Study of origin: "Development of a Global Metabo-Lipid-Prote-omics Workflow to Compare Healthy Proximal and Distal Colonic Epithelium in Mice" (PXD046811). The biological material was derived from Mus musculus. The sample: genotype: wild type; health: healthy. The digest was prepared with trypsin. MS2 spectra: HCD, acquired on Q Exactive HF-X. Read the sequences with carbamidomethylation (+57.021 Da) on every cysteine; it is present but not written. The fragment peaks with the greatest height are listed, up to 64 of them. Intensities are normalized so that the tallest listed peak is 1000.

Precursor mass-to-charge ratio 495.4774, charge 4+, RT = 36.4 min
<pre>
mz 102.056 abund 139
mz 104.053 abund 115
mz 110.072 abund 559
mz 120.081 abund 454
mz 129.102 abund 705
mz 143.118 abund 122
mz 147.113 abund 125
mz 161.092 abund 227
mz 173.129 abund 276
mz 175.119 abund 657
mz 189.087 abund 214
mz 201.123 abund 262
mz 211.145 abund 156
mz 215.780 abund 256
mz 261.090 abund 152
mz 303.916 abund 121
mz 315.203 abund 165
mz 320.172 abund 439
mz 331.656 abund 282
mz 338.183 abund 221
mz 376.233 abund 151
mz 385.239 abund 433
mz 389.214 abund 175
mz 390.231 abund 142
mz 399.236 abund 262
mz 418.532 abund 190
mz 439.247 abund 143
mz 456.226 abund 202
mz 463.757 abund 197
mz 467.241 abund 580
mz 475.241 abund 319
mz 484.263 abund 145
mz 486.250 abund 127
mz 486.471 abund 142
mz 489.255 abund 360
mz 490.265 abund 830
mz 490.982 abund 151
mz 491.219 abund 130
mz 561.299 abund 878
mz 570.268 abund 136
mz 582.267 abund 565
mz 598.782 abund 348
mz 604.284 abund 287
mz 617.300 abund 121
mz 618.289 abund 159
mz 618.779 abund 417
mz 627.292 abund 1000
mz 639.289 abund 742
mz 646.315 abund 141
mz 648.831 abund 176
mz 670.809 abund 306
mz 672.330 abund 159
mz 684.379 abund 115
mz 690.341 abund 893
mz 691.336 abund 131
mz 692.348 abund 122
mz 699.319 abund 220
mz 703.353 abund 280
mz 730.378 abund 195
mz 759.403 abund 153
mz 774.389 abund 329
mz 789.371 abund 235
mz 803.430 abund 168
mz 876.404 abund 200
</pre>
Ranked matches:
- RYFDGSGGNNHAVEHYR	almost certain, 99%
Modifications: none
Chemical formula: C85H119N29O27
Theoretical neutral mass: 1977.8830 Da
Matched intensity: 47%
Bonds covered: 14 of 16
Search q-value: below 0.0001
From protein: Ubiquitin carboxyl-terminal hydrolase 5 (Usp5, P56399)
Species: Mus musculus
Measured neutral mass: 1977.880 Da
Residues whose order the peaks leave open: R1-Y2
Interpreted peaks: 102.06 -> imm E | 110.07 -> imm H | 120.08 -> imm F | 175.12 -> y1+ | 320.17 -> b2+ | 338.18 -> y2+ | 418.53 -> y11+++ | 439.25 -> a3+ | 456.23 -> y7++ | 467.24 -> b3+ | 475.24 -> y3+ | 491.22 -> p-NH3++++ | 570.27 -> y9++ | 582.27 -> b4+ | 598.78 -> y10++ | 604.28 -> y4+ | 618.29 -> y11-H2O++ | 618.78 -> y11-NH3++ | 627.29 -> y11++ | 639.29 -> b5+ | 670.81 -> y12++ | 699.32 -> y13++ | 703.35 -> y5+ | 774.39 -> y6+
Likely co-fragmented peptide: GRKPSASLEATVDR/3 at m/z 496.27, with 389.21 -> y3+ | 490.27 -> y4+ | 561.30 -> y5+ | 684.38 -> b7+ | 690.34 -> y6+ | 803.43 -> y7+